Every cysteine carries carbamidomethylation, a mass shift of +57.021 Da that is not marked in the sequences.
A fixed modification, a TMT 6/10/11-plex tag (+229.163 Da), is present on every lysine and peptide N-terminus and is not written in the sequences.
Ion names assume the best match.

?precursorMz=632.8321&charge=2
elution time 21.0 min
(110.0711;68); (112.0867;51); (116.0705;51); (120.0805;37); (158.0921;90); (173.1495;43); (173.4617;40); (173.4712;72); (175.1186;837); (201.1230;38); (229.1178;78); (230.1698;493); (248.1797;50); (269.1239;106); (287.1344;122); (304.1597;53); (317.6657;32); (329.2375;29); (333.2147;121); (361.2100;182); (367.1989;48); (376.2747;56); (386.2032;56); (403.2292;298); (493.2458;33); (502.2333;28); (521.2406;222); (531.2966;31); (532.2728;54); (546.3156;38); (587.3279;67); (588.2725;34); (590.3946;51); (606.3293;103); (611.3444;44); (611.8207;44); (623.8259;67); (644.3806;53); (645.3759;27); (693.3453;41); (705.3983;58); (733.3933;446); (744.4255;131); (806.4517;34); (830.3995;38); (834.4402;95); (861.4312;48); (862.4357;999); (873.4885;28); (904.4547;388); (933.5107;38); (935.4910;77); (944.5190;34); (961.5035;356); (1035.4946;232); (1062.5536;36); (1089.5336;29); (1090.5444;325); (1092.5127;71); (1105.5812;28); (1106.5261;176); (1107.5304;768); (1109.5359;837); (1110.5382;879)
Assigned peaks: y1 +R = 175.1186; y2 +E = 304.1597; y3 +V = 403.2292; y4 +E = 532.2728; y6 +LV = 744.4255; y7 +C = 904.4547; b1 +M = 361.2100; b2 +C = 521.2406; b4 +LV = 733.3933; b5 +E = 862.4357; b6 +V = 961.5035; b7 +E = 1090.5444; y1-NH3 = 158.0921; y2-NH3 = 287.1344; y3-NH3 = 386.2032; a1 = 333.2147; a2 = 493.2458; a3 = 606.3293; a4 = 705.3983; a5 = 834.4402; a6 = 933.5107; a7 = 1062.5536; precursor-H2O^2+ = 623.8259; internal VE-CO = 201.1230; internal VE = 229.1178; internal CLVE = 502.2333; imm. R-NH3 = 112.0867; tag ion = 230.1698
Top candidate: MCLVEVER (confidence 0.99)
Modifications: only the fixed ones
Mass error: -1.7 ppm
Intensity explained: 57%
Backbone bonds with an ion: 6 of 7
Protein match: NADH-ubiquinone oxidoreductase 78 kDa subunit, mitochondrial (CTHT_0005960, G0RYA1)
Protein positions: 87-94
Neutral mass: 1263.650 Da
Residues whose order the peaks leave open: L3-V4
Probable co-eluting peptide: TEALTQAFR/2 at m/z 633.36, with b3 = 531.2966; b4 = 644.3806; y7 = 806.4517; b6 = 873.4885; y8 = 935.4910; b7 = 944.5190

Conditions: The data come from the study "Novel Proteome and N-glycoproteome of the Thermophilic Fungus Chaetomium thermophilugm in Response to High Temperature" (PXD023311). The specimen is from Thermochaetoides thermophila. Recorded for this sample: strain: CGMCC 3.17990; material: mycelium; medium: CCM medium; time: 3 days growth; temperature: 30, 50 and 55 °C mixed in one TMT set; fraction: 15. Enzyme used for proteolysis: trypsin. Instrument: Q Exactive Plus (fragmentation by HCD).